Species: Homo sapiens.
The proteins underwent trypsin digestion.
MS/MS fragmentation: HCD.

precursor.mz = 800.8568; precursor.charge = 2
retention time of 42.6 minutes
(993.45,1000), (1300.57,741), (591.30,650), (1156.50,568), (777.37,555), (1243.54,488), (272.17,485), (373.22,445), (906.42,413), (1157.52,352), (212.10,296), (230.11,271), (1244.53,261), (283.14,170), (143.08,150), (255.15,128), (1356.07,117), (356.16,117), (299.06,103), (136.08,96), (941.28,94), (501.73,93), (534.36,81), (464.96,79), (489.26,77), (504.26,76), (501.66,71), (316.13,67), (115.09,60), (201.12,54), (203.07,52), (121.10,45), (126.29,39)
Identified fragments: y2 +PR = 272.17 | y3 +T = 373.22 | y4 +M = 504.26 | y5 +S = 591.30 | y6 +W = 777.37 | y7 +E = 906.42 | y8 +S = 993.45 | y9 +Y = 1156.50 | y10 +S = 1243.54 | y11 +G = 1300.57 | b2 +AA = 143.08 | b3 +S = 230.11 | y2-NH3 = 255.15 | b3-H2O = 212.10 | b4-H2O = 283.14 | a2 = 115.09 | int(EW) = 316.13 | imm(Y) = 136.08
Sequence: AASAGSYSEWSMTPR
Estimated confidence: 99%
Chemical formula: C68H101N19O24S
Calculated mass: 1599.6988 Da
Share of listed intensity explained: 80%
Bond coverage: 12 of 14
Order taken from the database: P14-R15